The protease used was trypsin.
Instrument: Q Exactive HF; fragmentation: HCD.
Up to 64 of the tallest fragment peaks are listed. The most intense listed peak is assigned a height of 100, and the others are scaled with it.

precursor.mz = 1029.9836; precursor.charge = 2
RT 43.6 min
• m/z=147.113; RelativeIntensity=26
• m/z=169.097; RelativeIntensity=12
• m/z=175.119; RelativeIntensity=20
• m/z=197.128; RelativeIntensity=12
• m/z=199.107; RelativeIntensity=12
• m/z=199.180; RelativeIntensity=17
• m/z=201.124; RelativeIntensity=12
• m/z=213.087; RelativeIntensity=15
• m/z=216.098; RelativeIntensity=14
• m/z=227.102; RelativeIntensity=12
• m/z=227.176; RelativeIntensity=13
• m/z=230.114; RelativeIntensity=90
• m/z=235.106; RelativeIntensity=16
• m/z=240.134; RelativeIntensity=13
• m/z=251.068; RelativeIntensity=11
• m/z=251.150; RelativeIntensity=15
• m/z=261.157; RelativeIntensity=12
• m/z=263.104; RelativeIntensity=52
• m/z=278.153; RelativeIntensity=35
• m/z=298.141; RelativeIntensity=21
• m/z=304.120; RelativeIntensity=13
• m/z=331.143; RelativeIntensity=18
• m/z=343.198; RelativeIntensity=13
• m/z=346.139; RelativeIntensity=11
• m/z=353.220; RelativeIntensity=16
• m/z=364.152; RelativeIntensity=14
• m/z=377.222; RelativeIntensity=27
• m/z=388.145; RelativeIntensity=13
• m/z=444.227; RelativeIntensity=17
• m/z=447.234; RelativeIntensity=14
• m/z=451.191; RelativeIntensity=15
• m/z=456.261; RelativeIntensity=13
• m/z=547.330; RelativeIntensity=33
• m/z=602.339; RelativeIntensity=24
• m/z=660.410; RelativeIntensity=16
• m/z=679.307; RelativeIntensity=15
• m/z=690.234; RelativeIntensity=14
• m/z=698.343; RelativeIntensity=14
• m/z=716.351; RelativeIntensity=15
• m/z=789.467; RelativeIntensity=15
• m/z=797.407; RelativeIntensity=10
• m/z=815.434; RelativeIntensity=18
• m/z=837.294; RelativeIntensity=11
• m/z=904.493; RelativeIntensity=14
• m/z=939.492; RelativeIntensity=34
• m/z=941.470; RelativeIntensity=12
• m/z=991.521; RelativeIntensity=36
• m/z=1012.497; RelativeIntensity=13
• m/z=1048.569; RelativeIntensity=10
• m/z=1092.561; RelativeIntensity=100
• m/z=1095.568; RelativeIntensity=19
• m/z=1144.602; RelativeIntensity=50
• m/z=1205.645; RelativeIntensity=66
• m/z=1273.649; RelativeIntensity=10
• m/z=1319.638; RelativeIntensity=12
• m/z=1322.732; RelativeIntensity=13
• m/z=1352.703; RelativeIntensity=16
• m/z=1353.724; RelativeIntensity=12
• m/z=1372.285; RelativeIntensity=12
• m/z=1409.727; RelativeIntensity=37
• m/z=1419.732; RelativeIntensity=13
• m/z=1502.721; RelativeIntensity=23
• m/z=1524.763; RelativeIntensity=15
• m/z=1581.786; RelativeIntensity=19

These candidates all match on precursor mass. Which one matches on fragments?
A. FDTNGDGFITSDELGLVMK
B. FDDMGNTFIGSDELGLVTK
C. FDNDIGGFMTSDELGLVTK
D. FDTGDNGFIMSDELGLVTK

A, namely FDTNGDGFITSDELGLVMK.

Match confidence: 99%
Fragment matches:
147.11,y1 +K
278.15,y2 +M
377.22,y3 +V
547.33,y5 +GL
660.41,y6 +L
789.47,y7 +E
904.49,y8 +D
991.52,y9 +S
1092.56,y10 +T
1205.65,y11 +I
1352.70,y12 +F
1409.73,y13 +G
1524.76,y14 +D
1581.79,y15 +G
263.10,b2 +FD
364.15,b3 +T
346.14,b3-H2O
690.23,b7-NH3
837.29,b8-NH3
235.11,a2
216.10,internal TN
388.15,internal DTNG